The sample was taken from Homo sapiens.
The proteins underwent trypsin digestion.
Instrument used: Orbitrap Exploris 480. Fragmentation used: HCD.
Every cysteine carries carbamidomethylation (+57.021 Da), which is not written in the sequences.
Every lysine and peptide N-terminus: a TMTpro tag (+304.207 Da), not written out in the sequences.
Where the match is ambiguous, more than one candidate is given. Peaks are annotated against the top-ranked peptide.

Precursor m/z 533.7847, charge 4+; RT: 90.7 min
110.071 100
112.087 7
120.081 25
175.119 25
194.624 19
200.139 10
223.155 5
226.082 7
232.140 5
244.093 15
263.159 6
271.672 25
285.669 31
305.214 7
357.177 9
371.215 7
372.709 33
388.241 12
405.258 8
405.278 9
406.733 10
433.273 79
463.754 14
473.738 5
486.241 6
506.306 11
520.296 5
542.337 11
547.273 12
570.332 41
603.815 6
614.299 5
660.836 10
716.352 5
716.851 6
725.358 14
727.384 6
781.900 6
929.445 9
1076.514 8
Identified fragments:
y1 +R: 175.119
y3 +GR: 388.241
y3^2+: 194.624
y6^2+ +LQD: 372.709
y8^2+ +SD: 473.738
y9^2+ +F: 547.273
y10^2+ +L: 603.815
y11^2+ +N: 660.836
y12^2+ +E: 725.358
y13^2+ +I: 781.900
b1 +Q: 433.273
b2 +H: 570.332
b2^2+: 285.669
b4^2+ +IE: 406.733
b5^2+ +N: 463.754
b6^2+ +L: 520.296
y3-NH3: 371.215
y4-NH3: 486.241
y5-NH3: 614.299
y6-NH3: 727.384
y8-NH3: 929.445
y9-NH3: 1076.514
y12-H2O^2+: 716.352
y12-NH3^2+: 716.851
a1: 405.278
a2: 542.337
internal-EN-H2O: 226.082
internal-EN: 244.093
internal-IEN: 357.177
H immonium: 110.071
R-NH3 immonium: 112.087
F immonium: 120.081
intact tag: 305.214
Possible sequences:
- QHIENLFSDLQDGRR 99%
Elemental formula: C85[13C]7H147N27[15N]2O29
Mass error: +0.1 ppm
Cleavages seen: 10 of 14
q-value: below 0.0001
Neutral mass: 2131.110 Da
Stretches of unproven order: S8-D9, L10-D12, G13-R14